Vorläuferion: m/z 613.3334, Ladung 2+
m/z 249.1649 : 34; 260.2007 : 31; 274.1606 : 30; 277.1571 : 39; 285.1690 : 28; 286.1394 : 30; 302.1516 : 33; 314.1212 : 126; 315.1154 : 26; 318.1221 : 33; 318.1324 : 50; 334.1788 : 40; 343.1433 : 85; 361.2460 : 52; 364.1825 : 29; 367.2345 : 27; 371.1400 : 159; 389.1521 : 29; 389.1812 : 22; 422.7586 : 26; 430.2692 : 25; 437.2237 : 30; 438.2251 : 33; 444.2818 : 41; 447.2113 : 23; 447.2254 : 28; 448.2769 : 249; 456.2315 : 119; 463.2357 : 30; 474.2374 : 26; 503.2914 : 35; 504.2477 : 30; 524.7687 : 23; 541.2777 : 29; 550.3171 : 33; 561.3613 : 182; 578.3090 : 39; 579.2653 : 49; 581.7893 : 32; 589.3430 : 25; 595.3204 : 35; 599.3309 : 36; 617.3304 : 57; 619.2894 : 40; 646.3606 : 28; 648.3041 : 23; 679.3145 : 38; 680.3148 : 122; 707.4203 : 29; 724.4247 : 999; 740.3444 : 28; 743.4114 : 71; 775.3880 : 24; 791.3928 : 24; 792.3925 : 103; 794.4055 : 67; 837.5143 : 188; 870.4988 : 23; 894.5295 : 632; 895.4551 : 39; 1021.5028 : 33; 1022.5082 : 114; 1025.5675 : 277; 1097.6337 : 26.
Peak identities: 260.2007 (y2), 361.2460 (y3), 448.2769 (y4), 561.3613 (y5), 724.4247 (y6), 837.5143 (y7), 894.5295 (y8), 1025.5675 (y9), 389.1521 (b4), 430.2692 (y4-H2O), 314.1212 (b3-H2O), 371.1400 (b4-H2O), 277.1571 (int(IY)), 302.1516 (int(MGI)), 334.1788 (int(GIY))
Candidates, best first:
  EAMGIYISTLK: secure
Mods: none
Monoisotopic mass: 1224.6424 Da
Intensity explained: 60%
Bonds covered: 8 of 10
Taxon: Homo sapiens

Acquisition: Biological source: Homo sapiens. Conditions of this sample: material: cerebral cortex; clinical group: Alzheimer disease; extract: sarkosyl-insoluble fraction. Protease: trypsin. For these measurements the instrument was timsTOF Pro.